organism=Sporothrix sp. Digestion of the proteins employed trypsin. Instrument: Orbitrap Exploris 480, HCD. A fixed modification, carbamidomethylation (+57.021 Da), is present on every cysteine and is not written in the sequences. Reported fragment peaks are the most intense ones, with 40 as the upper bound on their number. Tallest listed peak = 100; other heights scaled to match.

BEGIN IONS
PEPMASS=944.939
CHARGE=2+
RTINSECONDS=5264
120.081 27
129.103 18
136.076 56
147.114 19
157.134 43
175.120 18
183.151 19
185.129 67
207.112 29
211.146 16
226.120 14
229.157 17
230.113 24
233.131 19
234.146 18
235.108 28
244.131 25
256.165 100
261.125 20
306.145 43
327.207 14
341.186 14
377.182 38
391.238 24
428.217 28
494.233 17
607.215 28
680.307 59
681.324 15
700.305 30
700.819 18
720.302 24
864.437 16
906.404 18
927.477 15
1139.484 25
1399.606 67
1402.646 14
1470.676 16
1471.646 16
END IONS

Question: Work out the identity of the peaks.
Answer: 147.114 [y(1)], 234.146 [y(2)], 494.233 [y(4)], 680.307 [y(5)], 864.437 [y(7)], 1139.484 [y(9)], 1399.606 [y(11)], 700.305 [y(11)++], 185.129 [b(2)], 256.165 [b(3)], 129.103 [y(1)-H2O], 157.134 [a(2)], 207.112 [internal AY-CO], 233.131 [internal PY-CO], 235.108 [internal AY], 261.125 [internal PY], 306.145 [internal AYA], 607.215 [internal PYCDA], 720.302 [internal PYCDAI], 136.076 [immonium Y]

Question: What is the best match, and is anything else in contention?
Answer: AIAYAPYCDAIWMESK (99%)

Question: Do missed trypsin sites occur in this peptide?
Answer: Missed sites: 0.

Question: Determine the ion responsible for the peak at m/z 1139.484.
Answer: The signal at m/z 1139.484 corresponds to y(9), namely the last 9 residues (CDAIWMESK), charge 1+.

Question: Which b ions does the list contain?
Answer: b2 and b3.